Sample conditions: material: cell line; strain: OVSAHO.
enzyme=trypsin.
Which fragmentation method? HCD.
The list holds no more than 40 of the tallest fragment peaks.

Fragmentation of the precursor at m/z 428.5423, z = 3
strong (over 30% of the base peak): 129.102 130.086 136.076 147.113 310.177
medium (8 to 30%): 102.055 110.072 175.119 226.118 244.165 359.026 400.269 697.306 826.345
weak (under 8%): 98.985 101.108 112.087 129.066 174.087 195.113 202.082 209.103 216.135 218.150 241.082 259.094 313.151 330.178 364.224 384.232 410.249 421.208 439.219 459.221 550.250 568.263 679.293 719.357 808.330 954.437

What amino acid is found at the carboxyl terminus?
Lysine [K].

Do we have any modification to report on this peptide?
No, there is none to report.

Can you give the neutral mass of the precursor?
1282.605 Da; that is (m/z − 1.00728) times 3.

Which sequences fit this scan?
KNSKEEEEYK
Assignment confidence: confident
Close rivals: none close

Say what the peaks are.
y1-H2O = 129.102; y1 = 147.113; immonium Y = 136.076; y1-NH3 = 130.086; y2 = 310.177; immonium E = 102.055; y6 = 826.345; y5 = 697.306; b2-NH3 = 226.118; int. EE-H2O = 241.082; int. EE = 259.094; y3-H2O = 421.208; y4 = 568.263; b3 = 330.178; a1 = 101.108; int. SK = 216.135; y6-H2O = 808.330; y3 = 439.219; y7 = 954.437; int. NS-CO = 174.087; b3-NH3 = 313.151; int. NS = 202.082; int. NSKE = 459.221; y4-H2O = 550.250; y5-H2O = 679.293

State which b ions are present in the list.
b3.